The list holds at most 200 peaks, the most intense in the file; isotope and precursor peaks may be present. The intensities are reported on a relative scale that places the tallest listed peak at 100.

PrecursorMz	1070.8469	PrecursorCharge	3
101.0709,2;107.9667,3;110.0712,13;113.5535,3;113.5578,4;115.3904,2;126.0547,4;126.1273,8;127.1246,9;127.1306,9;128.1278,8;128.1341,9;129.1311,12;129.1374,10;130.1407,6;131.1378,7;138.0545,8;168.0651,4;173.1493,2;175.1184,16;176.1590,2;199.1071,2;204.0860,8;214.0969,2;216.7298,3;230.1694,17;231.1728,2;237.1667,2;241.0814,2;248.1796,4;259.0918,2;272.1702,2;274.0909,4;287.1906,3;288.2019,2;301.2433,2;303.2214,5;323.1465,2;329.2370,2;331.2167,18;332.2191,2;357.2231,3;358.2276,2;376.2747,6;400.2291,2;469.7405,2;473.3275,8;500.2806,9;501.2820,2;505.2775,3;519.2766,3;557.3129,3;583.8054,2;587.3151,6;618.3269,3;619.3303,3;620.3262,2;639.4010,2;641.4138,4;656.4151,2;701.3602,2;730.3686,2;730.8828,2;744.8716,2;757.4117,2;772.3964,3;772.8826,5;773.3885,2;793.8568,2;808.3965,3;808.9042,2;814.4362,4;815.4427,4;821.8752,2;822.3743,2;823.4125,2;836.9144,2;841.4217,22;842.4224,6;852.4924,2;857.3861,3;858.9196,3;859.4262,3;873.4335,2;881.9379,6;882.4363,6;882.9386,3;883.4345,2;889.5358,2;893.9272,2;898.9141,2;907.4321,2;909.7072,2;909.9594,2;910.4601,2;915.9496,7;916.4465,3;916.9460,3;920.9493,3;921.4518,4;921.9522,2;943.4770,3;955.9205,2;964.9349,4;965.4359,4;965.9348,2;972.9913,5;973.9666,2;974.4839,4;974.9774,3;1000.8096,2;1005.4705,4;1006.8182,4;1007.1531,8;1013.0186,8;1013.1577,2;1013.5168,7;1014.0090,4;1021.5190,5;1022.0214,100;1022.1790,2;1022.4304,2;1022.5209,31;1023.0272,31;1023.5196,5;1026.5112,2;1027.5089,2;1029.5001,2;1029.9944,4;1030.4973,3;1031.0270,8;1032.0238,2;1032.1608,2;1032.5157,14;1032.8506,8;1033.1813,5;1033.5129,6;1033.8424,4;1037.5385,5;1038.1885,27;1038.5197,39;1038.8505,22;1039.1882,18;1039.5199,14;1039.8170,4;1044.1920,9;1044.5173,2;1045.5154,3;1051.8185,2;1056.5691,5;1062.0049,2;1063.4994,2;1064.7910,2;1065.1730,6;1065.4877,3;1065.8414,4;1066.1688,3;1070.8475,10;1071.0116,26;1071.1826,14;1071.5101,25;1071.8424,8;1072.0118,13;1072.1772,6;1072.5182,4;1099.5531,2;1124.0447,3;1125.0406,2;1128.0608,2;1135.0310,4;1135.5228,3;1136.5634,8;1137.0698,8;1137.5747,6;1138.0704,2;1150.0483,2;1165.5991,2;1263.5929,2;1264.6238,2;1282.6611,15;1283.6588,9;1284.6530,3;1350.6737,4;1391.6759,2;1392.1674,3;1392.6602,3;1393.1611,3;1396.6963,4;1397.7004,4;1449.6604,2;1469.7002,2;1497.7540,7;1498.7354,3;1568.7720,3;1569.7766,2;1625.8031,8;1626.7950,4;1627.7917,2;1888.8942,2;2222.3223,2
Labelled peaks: 175.1184 is y1 | 500.2806 is y4 | 587.3151 is y5 | 814.4362 is y7 | 943.4770 is y8 | 1056.5691 is y9 | 1282.6611 is y11 | 1396.6963 is y12 | 1497.7540 is y13 | 1568.7720 is y14 | 1625.8031 is y15 | 881.9379 is y16²⁺ | 974.4839 is y18²⁺ | 1136.5634 is y21²⁺ | 331.2167 is b1 | 557.3129 is b3 | 701.3602 is b5 | 772.3964 is b6 | 1263.5929 is b10 | 821.8752 is b14²⁺ | 857.3861 is b15²⁺ | 964.9349 is b17²⁺ | 1264.6238 is y11-H2O | 873.4335 is y16-NH3²⁺ | 1029.5001 is y19-H2O²⁺ | 1029.9944 is y19-NH3²⁺ | 1128.0608 is y21-NH3²⁺ | 1391.6759 is y27-H3PO4²⁺ | 841.4217 is b7-H3PO4 | 1037.5385 is b9-H3PO4 | 1165.5991 is b10-H3PO4 | 1350.6737 is b12-H3PO4 | 772.8826 is b14-H3PO4²⁺ | 808.3965 is b15-H3PO4²⁺ | 858.9196 is b16-H3PO4²⁺ | 898.9141 is b16-H2O²⁺ | 915.9496 is b17-H3PO4²⁺ | 955.9205 is b17-H2O²⁺ | 1150.0483 is b21-H3PO4²⁺ | 1469.7002 is b27-H3PO4²⁺ | 303.2214 is a1 | 1038.1885 is p-H3PO4³⁺ | 1065.1730 is p-NH3³⁺ | 1070.8475 is p³⁺ | 323.1465 is int GQH | 101.0709 is imm. Q | 110.0712 is imm. H | 230.1694 is cleaved tag | 126.1273 is reporter ion | 127.1246 is reporter ion | 127.1306 is reporter ion | 128.1278 is reporter ion | 128.1341 is reporter ion | 129.1311 is reporter ion | 129.1374 is reporter ion | 130.1407 is reporter ion | 131.1378 is reporter ion | 231.1728 is cleaved tag isotope | 332.2191 is b1 isotope | 501.2820 is y4 isotope | 773.3885 is b14-H3PO4²⁺ isotope | 808.9042 is b15-H3PO4²⁺ isotope | 815.4427 is y7 isotope | 822.3743 is b14²⁺ isotope | 842.4224 is b7-H3PO4 isotope | 859.4262 is b16-H3PO4²⁺ isotope | 882.4363 is y16²⁺ isotope | 882.9386 is y16²⁺ 2nd isotope | 883.4345 is y16²⁺ 3rd isotope | 916.4465 is b17-H3PO4²⁺ isotope | 916.9460 is b17-H3PO4²⁺ 2nd isotope | 965.4359 is b17²⁺ isotope | 965.9348 is b17²⁺ 2nd isotope | 974.9774 is y18²⁺ isotope | 1030.4973 is y19-NH3²⁺ isotope | 1038.5197 is p-H3PO4³⁺ isotope | 1038.8505 is p-H3PO4³⁺ 2nd isotope | 1039.1882 is p-H3PO4³⁺ 3rd isotope | 1071.1826 is p³⁺ isotope | 1071.5101 is p³⁺ 2nd isotope | 1071.8424 is p³⁺ 3rd isotope | 1137.0698 is y21²⁺ isotope | 1137.5747 is y21²⁺ 2nd isotope | 1138.0704 is y21²⁺ 3rd isotope | 1283.6588 is y11 isotope | 1284.6530 is y11 2nd isotope | 1392.1674 is y27-H3PO4²⁺ isotope | 1392.6602 is y27-H3PO4²⁺ 2nd isotope | 1393.1611 is y27-H3PO4²⁺ 3rd isotope | 1397.7004 is y12 isotope | 1569.7766 is y14 isotope | 1626.7950 is y15 isotope | 1627.7917 is y15 2nd isotope
Sequence: [TMT6plex]-TPEGSAS[Phospho]PVQGQHGATNPELENLSPLDR (confidence 98%)
Modifications: a TMT 6/10/11-plex tag on the N-terminus and phosphorylation on S7
Theoretical neutral mass: 3209.5193 Da
Bonds covered: 18 of 27
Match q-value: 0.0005
Neutral mass: 3209.519 Da
Order taken from the database: P2-E3, G4-S5, P8-Q10, G11-Q12, P18-E19, N22-L23, P25-D27

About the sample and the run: The material is from Danio rerio. Experimental condition: material: liver; extract: IMAC phosphopeptide enrichment; tmt mix: wild type and elovl6 knockout livers. The peptides come from proteins digested with trypsin. Note that the data were acquired on Q Exactive Plus with HCD fragmentation.